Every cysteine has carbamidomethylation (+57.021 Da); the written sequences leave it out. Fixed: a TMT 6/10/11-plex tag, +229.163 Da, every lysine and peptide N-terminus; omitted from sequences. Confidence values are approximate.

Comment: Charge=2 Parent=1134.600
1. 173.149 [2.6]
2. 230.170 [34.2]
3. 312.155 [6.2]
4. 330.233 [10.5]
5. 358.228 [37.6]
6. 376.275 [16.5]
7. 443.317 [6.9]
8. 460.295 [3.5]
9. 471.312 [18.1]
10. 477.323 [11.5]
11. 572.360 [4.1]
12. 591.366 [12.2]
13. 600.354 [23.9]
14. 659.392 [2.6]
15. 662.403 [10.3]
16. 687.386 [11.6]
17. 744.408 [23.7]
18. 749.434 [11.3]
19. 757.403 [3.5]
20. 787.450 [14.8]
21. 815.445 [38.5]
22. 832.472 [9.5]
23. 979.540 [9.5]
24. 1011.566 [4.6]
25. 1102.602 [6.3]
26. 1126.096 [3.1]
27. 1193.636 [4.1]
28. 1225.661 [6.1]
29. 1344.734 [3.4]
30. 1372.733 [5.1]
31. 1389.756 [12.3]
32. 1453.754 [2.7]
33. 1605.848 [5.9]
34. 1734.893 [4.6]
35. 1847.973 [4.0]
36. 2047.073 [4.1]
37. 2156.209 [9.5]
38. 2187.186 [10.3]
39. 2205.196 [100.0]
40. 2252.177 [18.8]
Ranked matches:
#1 QIESGAPVDVFM(+15.99)SANTK (prob. 99%)
Explained intensity: 69%
Backbone bonds with an ion: 14 of 16
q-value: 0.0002
Neutral mass: 2267.185 Da
Fragment annotation: 376.28 (y1), 477.32 (y2), 591.37 (y3), 662.40 (y4), 749.43 (y5), 1453.75 (y11), 358.23 (b1), 471.31 (b2), 600.35 (b3), 687.39 (b4), 744.41 (b5), 815.45 (b6), 1011.57 (b8), 1225.66 (b10), 1372.73 (b11), 460.30 (y2-NH3), 832.47 (y6-CH4SO), 979.54 (y7-CH4SO), 1193.64 (y9-CH4SO), 1389.76 (y11-CH4SO), 330.23 (a1), 443.32 (a2), 572.36 (a3), 659.39 (a4), 787.45 (a6), 1344.73 (a11), 1102.60 (p-CH4SO^2+), 1126.10 (p-NH3^2+), 312.16 (PVD internal), 230.17 (whole tag)

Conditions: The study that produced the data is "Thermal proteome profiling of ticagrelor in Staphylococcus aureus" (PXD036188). Sample species: Staphylococcus aureus. Two-dimensional thermal proteome profiling (temperature and ticagrelor concentration) was used to find proteins whose stability or abundance changes when Staphylococcus aureus lysate or live cells are exposed to the antiplatelet drug ticagrelor. This was part of a study of drug combinations in Gram-positive bacteria, where ticagrelor synergised with cationic antibiotics. Sample conditions: tmt mix: ticagrelor doses and temperatures (2D thermal proteome profiling). Proteins were digested with trypsin. Tandem mass spectra were obtained on Q Exactive.